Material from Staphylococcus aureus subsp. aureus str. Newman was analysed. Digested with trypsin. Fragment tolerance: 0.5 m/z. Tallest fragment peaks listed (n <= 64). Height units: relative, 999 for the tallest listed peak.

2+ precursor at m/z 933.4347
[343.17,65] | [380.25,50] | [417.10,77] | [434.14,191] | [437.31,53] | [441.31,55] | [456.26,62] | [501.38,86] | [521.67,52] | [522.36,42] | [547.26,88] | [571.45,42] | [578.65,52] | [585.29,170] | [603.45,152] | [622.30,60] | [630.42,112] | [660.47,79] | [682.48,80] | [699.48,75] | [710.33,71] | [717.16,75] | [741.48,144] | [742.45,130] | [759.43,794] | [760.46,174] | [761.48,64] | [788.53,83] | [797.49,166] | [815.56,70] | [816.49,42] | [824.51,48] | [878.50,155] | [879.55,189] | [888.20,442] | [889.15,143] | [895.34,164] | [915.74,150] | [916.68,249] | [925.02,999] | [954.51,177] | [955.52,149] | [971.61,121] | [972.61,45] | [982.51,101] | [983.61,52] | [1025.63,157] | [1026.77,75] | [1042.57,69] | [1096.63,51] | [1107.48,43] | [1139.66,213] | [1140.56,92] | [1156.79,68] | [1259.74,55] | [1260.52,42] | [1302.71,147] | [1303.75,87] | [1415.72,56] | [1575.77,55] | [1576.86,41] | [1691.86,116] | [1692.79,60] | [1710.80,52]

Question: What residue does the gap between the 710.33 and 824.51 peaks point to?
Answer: Here the gap is 114.18, a match for asparagine (N) with its residue mass of 114.04.

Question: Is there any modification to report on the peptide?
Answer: Yes. What should be reported: carbamidomethylation on C1 and carbamidomethylation on C3.

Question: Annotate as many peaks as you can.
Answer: y4 = 501.38 | y5 = 630.42 | y6 = 759.43 | y8 = 971.61 | y9 = 1042.57 | y10 = 1156.79 | y11^2 = 660.47 | y12^2 = 717.16 | b3 = 434.14 | b4 = 547.26 | b5 = 710.33 | b6 = 824.51 | b7 = 895.34 | b9 = 1107.48 | b14 = 1691.86 | y6-H2O = 741.48 | y8-NH3 = 954.51 | y9-NH3 = 1025.63 | y10-NH3 = 1139.66 | y11-NH3 = 1302.71 | y12-NH3 = 1415.72 | y13-NH3 = 1575.77 | b7-NH3 = 878.50 | a5 = 682.48 | y6 M+1 = 760.46 | y8 M+1 = 972.61 | y9-NH3 M+1 = 1026.77 | y10-NH3 M+1 = 1140.56 | y11-NH3 M+1 = 1303.75 | y13-NH3 M+1 = 1576.86 | b14 M+1 = 1692.79

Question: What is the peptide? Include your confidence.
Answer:
* C[Carbamidomethyl]IC[Carbamidomethyl]LYNAPDEEAVRR (confident)

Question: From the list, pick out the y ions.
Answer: y4, y5, y6, y8, y9, y10, y11 and y12.

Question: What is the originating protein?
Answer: Uncharacterized protein (NWMN_0115, A0A0H3K6D1), residues 141 to 155.

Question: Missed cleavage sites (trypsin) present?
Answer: Yes: after R14 (1 in all).

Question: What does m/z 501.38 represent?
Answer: m/z 501.38 is y4: the last 4 residues (AVRR), charge 1+.